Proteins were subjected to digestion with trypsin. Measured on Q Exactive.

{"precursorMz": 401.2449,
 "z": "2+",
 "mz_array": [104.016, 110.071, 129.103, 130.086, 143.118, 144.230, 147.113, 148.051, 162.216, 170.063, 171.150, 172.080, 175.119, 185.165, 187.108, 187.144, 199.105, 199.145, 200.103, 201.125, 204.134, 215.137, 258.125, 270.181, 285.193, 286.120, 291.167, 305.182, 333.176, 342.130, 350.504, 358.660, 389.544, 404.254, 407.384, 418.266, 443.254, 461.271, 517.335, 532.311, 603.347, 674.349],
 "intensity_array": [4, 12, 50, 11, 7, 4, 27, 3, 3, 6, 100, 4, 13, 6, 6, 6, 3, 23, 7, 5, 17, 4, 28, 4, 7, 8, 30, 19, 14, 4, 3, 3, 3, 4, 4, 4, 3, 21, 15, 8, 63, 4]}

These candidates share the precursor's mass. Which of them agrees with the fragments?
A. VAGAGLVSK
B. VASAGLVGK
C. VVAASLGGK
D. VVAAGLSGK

Result: D, VVAAGLSGK. In terms of matched b and y ions, the counts are 1 for A, 2 for B, 7 for C and 9 for D.

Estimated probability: 99%
Ion assignments: 147.113 y(1) | 204.134 y(2) | 291.167 y(3) | 404.254 y(4) | 461.271 y(5) | 532.311 y(6) | 603.347 y(7) | 199.145 b(2) | 270.181 b(3) | 129.103 y(1)-H2O | 130.086 y(1)-NH3 | 187.108 y(2)-NH3 | 171.150 a(2) | 200.103 int(AAG) | 201.125 int(LS)